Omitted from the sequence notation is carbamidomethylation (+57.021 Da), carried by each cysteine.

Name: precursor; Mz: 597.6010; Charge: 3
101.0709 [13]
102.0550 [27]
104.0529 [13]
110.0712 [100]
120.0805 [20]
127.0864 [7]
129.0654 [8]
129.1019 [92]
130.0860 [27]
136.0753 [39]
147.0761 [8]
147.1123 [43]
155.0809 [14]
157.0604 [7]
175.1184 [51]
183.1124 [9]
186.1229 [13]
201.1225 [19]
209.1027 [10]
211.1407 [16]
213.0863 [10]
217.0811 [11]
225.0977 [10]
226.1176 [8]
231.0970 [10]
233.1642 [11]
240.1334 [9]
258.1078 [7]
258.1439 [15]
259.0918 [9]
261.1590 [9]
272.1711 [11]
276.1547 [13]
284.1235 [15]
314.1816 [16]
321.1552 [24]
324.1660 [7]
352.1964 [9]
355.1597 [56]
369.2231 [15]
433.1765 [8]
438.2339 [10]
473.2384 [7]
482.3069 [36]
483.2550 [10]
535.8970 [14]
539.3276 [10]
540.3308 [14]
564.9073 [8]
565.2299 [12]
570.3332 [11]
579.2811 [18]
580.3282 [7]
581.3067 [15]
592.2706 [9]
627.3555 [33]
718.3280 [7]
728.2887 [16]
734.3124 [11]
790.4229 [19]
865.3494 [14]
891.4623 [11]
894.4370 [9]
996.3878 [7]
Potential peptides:
1. VSHAASELMHYCEEK | very high, 99%
Matched intensity: 39% | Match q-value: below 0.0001 | From protein: Guanine nucleotide-binding protein subunit gamma (LOC116308490, A0A6P8JEE8)
Peak labels: {"102.0550": "imm. E", "104.0529": "imm. M", "110.0712": "imm. H", "129.1019": "y1-H2O+", "130.0860": "y1-NH3+", "136.0753": "imm. Y", "147.1123": "y1+", "258.1439": "y2-H2O+", "276.1547": "y2+", "324.1660": "b3+", "433.1765": "y6++", "565.2299": "y4+", "728.2887": "y5+", "734.3124": "y12++", "865.3494": "y6+", "996.3878": "y7+"}

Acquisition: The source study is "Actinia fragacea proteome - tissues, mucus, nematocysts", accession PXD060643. Organism: Actinia fragacea. Sample details: material: nematocysts; extract: SDT buffer protein extract, trypsin digest. Proteolysis was carried out with trypsin. The instrument was Q Exactive HF.